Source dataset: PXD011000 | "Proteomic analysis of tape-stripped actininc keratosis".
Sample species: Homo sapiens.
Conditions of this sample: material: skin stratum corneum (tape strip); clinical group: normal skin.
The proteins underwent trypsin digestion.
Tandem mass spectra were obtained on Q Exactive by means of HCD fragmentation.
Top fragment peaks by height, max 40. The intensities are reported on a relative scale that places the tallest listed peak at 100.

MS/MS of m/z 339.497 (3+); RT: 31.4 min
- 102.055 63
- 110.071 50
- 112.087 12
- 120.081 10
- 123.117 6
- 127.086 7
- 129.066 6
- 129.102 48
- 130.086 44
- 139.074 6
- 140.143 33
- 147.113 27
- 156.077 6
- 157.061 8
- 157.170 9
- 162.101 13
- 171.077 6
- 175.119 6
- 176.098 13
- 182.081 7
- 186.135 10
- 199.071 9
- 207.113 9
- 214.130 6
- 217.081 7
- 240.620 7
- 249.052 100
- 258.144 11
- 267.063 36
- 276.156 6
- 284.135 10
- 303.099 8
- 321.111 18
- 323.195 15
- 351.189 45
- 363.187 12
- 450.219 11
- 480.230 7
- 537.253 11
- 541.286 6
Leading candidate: [Carbamidomethyl]-RHESSSEK (75%) / RH[Carbamidomethyl]ESSSEK (10%)
Neutral mass: 1015.469 Da
Fragment assignments, taking the likeliest candidate:
- imm E, 102.055
- imm H, 110.071
- y1-H2O, 129.102
- b2, 351.189
- y1-NH3, 130.086
- y1, 147.113
- a2, 323.195
- b2^2, 176.098
- y3, 363.187
- imm R-NH3, 112.087
- y2-H2O, 258.144
- y5, 537.253
- y4, 450.219
- b4^2, 284.135
- a1, 186.135
- b3, 480.230
- b3^2, 240.620
- b1, 214.130
- y2, 276.156